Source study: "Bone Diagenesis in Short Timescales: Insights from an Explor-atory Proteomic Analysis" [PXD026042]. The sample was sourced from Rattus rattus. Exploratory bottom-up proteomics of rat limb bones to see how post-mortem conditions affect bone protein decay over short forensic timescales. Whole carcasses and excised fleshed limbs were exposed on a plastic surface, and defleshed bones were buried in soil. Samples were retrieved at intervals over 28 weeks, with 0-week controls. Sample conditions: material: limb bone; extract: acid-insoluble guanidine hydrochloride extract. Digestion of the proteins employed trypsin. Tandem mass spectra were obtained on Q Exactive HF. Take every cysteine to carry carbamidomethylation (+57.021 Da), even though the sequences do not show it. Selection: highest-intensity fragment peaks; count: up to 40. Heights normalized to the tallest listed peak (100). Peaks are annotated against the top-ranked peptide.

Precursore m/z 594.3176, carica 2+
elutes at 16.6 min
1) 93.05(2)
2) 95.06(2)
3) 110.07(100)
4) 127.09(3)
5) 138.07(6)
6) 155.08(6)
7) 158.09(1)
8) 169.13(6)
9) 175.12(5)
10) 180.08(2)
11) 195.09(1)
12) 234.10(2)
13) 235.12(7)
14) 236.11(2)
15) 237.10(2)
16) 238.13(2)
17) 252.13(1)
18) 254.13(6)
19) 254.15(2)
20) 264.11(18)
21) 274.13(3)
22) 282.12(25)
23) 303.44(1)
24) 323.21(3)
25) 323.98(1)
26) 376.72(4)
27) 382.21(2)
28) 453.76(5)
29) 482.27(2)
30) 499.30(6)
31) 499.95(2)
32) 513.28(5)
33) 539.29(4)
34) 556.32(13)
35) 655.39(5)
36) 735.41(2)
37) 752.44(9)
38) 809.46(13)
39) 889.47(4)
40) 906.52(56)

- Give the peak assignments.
  110.07	imm(H)
127.09	PG-CO internal
155.08	PG internal
158.09	y1-NH3+
175.12	y1+
195.09	GH internal
235.12	HP internal
252.13	PGP internal
254.13	a3+
254.15	GPV internal
264.11	b3-H2O+
282.12	b3+
376.72	y8++
453.76	y10++
482.27	y5-NH3+
499.30	y5+
539.29	y6-NH3+
556.32	y6+
655.39	y7+
735.41	y8-NH3+
752.44	y8+
809.46	y9+
906.52	y10+

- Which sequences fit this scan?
  SGHPGPVGPAGVR
Confidence in the match: 0.99

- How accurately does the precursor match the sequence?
  Calculated m/z 594.3176 implies an error of 0.0 ppm.